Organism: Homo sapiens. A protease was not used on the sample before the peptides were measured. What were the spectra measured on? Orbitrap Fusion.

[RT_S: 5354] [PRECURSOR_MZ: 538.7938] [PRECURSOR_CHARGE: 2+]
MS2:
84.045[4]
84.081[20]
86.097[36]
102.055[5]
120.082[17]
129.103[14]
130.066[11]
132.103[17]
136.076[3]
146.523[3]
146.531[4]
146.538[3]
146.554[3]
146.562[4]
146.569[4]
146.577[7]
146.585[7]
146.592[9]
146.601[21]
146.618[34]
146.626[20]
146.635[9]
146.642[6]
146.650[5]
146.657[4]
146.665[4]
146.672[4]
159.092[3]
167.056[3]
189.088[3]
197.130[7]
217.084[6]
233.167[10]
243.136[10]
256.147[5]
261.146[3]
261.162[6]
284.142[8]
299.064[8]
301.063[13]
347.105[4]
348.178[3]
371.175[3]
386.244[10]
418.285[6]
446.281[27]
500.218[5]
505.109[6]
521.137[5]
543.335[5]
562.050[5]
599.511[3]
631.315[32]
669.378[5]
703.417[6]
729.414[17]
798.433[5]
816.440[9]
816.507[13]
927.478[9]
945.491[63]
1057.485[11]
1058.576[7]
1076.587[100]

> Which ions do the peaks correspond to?
m/z 84.045: imm E-18
m/z 84.081: imm K-17
m/z 86.097: imm L/I
m/z 102.055: imm E
m/z 120.082: imm F
m/z 132.103: y(1)
m/z 159.092: imm W
m/z 243.136: y(2)-18
m/z 261.146: y(2)
m/z 348.178: y(3)
m/z 371.175: internal PWS
m/z 418.285: a(4)
m/z 446.281: b(4)
m/z 500.218: internal PWSE
m/z 543.335: b(5)
m/z 631.315: y(5)
m/z 729.414: b(6)
m/z 798.433: b(7)-18
m/z 816.440: b(7)
m/z 927.478: b(8)-18
m/z 945.491: b(8)
m/z 1076.587: precursor

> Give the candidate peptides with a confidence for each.
- KIGFPWSEI [99%]

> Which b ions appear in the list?
b4, b5, b6, b7 and b8.

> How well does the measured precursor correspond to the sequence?
The theoretical m/z is 538.7924, which gives an error of +2.6 ppm.

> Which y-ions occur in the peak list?
y1, y2, y3 and y5.